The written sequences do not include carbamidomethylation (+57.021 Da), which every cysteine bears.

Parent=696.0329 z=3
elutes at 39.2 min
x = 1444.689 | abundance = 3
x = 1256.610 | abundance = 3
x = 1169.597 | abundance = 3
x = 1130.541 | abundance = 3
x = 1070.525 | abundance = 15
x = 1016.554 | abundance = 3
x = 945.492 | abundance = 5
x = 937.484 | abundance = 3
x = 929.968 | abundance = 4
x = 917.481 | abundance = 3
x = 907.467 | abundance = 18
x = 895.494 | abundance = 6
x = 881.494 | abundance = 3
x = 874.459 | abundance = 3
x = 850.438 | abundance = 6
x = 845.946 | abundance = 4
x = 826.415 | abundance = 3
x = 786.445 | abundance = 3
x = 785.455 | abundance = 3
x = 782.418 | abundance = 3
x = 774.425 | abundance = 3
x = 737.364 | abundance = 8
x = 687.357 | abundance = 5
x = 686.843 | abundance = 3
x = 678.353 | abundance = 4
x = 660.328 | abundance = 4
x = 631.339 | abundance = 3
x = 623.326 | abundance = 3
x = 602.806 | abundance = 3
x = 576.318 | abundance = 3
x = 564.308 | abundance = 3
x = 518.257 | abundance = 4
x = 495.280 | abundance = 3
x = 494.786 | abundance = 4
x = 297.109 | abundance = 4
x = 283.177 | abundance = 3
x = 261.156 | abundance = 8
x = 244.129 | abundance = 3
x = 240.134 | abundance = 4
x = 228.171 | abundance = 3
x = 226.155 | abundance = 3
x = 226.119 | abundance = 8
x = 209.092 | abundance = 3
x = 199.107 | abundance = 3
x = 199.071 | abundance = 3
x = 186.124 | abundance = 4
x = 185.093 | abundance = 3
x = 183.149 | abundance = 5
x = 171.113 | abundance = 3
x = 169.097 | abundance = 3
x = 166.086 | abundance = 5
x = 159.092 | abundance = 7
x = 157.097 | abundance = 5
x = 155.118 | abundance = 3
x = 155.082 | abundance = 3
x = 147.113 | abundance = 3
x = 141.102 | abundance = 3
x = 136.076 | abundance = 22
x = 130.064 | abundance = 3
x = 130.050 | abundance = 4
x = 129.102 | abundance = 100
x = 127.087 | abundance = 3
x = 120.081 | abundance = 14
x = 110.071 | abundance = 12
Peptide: KVASQKGMSVYGLGRQVYD
Reliability: very high, 99%
Alternative assignments: none
Mods: none
Molecular formula: C91H148N26O28S
Calculated mass: 2085.0677 Da
Explained intensity: 27%
Protein: Calponin-3 (CNN3, Q15417)
Protein positions: 251-269
Taxon: Homo sapiens
Matched peaks:
x = 1444.689 | abundance = 3 | annotation = y13
x = 1256.610 | abundance = 3 | annotation = y11
x = 1169.597 | abundance = 3 | annotation = y10
x = 1130.541 | abundance = 3 | annotation = ?
x = 1070.525 | abundance = 15 | annotation = y9
x = 1016.554 | abundance = 3 | annotation = b10
x = 945.492 | abundance = 5 | annotation = ?
x = 937.484 | abundance = 3 | annotation = ?
x = 929.968 | abundance = 4 | annotation = y17(2+)
x = 917.481 | abundance = 3 | annotation = b9
x = 907.467 | abundance = 18 | annotation = y8
x = 895.494 | abundance = 6 | annotation = b17(2+)
x = 881.494 | abundance = 3 | annotation = ?
x = 874.459 | abundance = 3 | annotation = ?
x = 850.438 | abundance = 6 | annotation = y7
x = 845.946 | abundance = 4 | annotation = b16(2+)
x = 826.415 | abundance = 3 | annotation = ?
x = 786.445 | abundance = 3 | annotation = ?
x = 785.455 | abundance = 3 | annotation = ?
x = 782.418 | abundance = 3 | annotation = ?
x = 774.425 | abundance = 3 | annotation = ?
x = 737.364 | abundance = 8 | annotation = y6
x = 687.357 | abundance = 5 | annotation = ?
x = 686.843 | abundance = 3 | annotation = ?
x = 678.353 | abundance = 4 | annotation = ?
x = 660.328 | abundance = 4 | annotation = ?
x = 631.339 | abundance = 3 | annotation = ?
x = 623.326 | abundance = 3 | annotation = ?
x = 602.806 | abundance = 3 | annotation = ?
x = 576.318 | abundance = 3 | annotation = ?
x = 564.308 | abundance = 3 | annotation = ?
x = 518.257 | abundance = 4 | annotation = ?
x = 495.280 | abundance = 3 | annotation = ?
x = 494.786 | abundance = 4 | annotation = ?
x = 297.109 | abundance = 4 | annotation = y2
x = 283.177 | abundance = 3 | annotation = ?
x = 261.156 | abundance = 8 | annotation = ?
x = 244.129 | abundance = 3 | annotation = ?
x = 240.134 | abundance = 4 | annotation = ?
x = 228.171 | abundance = 3 | annotation = b2
x = 226.155 | abundance = 3 | annotation = ?
x = 226.119 | abundance = 8 | annotation = ?
x = 209.092 | abundance = 3 | annotation = ?
x = 199.107 | abundance = 3 | annotation = ?
x = 199.071 | abundance = 3 | annotation = ?
x = 186.124 | abundance = 4 | annotation = ?
x = 185.093 | abundance = 3 | annotation = ?
x = 183.149 | abundance = 5 | annotation = ?
x = 171.113 | abundance = 3 | annotation = ?
x = 169.097 | abundance = 3 | annotation = ?
x = 166.086 | abundance = 5 | annotation = ?
x = 159.092 | abundance = 7 | annotation = ?
x = 157.097 | abundance = 5 | annotation = ?
x = 155.118 | abundance = 3 | annotation = ?
x = 155.082 | abundance = 3 | annotation = ?
x = 147.113 | abundance = 3 | annotation = ?
x = 141.102 | abundance = 3 | annotation = b3-H2O(2+)
x = 136.076 | abundance = 22 | annotation = imm Y
x = 130.064 | abundance = 3 | annotation = ?
x = 130.050 | abundance = 4 | annotation = ?
x = 129.102 | abundance = 100 | annotation = ?
x = 127.087 | abundance = 3 | annotation = ?
x = 120.081 | abundance = 14 | annotation = ?
x = 110.071 | abundance = 12 | annotation = ?

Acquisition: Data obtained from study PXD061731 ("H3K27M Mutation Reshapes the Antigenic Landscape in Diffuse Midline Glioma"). Taxonomy: Homo sapiens. Experimental condition: strain: BT245; material: cells; genotype: H3K27M knockout (mutant H3F3A allele disrupted); health: diffuse midline glioma, H3K27-altered; treatment: untreated; medium: tumour stem medium; extract: HLA class I immunoprecipitation (W6/32). These are peptides measured without any protease digest. For these measurements the instrument was Orbitrap Exploris 480 and fragmentation was done by HCD.